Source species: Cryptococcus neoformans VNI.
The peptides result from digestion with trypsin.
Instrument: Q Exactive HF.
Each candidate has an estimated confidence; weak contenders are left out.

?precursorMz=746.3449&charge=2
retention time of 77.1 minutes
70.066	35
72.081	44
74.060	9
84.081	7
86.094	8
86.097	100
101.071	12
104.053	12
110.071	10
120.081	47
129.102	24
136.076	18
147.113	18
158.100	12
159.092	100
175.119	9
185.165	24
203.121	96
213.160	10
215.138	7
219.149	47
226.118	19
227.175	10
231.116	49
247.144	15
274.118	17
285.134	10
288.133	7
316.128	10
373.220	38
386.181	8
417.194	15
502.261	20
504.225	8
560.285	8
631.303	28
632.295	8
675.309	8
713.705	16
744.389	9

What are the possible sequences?
MVWSEDIEEPTR
Conf.: 99%
Close rivals: -

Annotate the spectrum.
70.07 [imm(P)], 72.08 [imm(V)], 74.06 [imm(T)], 86.10 [imm(L/I)], 104.05 [imm(M)], 159.09 [imm(W)], 175.12 [y1], 203.12 [a2], 231.12 [b2], 274.12 [int. WS], 373.22 [y3], 417.19 [b3], 502.26 [y4], 504.23 [b4], 631.30 [y5], 744.39 [y6]

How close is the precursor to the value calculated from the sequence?
The calculated value is m/z 746.3428, and the resulting error is +2.7 ppm.

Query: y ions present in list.
y1, y3, y4, y5 and y6.

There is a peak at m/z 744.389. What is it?
Peak m/z 744.389 -> y6: the last 6 residues (IEEPTR), charge 1+.

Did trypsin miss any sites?
The peptide contains none.